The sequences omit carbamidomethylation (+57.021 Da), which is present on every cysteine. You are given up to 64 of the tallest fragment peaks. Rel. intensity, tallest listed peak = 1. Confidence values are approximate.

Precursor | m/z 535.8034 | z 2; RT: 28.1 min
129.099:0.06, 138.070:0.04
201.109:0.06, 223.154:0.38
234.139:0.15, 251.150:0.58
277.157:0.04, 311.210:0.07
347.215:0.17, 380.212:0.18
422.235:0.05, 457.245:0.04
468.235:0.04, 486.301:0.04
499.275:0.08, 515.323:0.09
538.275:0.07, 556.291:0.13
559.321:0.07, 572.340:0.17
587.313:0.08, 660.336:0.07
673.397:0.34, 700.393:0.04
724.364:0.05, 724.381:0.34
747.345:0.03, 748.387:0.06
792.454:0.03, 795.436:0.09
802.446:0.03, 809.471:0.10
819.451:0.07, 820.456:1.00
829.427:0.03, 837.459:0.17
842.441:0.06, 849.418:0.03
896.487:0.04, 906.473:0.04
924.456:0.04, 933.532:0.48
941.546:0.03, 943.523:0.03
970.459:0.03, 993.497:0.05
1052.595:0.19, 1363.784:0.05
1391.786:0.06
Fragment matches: 223.154 a2; 251.150 b2; 380.212 b3-H2O; 499.275 b4; 515.323 y5; 538.275 b5-H2O; 556.291 b5; 572.340 y6; 673.397 y7; 724.381 b7; 802.446 y8-H2O; 809.471 a8; 819.451 b8-H2O; 820.456 y8; 837.459 b8; 906.473 b9-H2O; 933.532 y9
Plausible peptides:
- HLFTGPALSK	99%
Calculated mass: 1069.5920 Da
Error: +0.2 ppm
Matched intensity: 69%
Cleavages seen: 7 of 9
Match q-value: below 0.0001
Protein: Fumarylacetoacetase (Fah, P35505)
Location: 48-57
Species: Mus musculus
Measured neutral mass: 1069.592 Da
Order not shown by the fragments: P6-A7, S9-K10

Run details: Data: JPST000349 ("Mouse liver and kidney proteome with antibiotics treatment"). Sample from Mus musculus. Protein digestion was performed with trypsin. The mass spectrometer was TripleTOF 5600.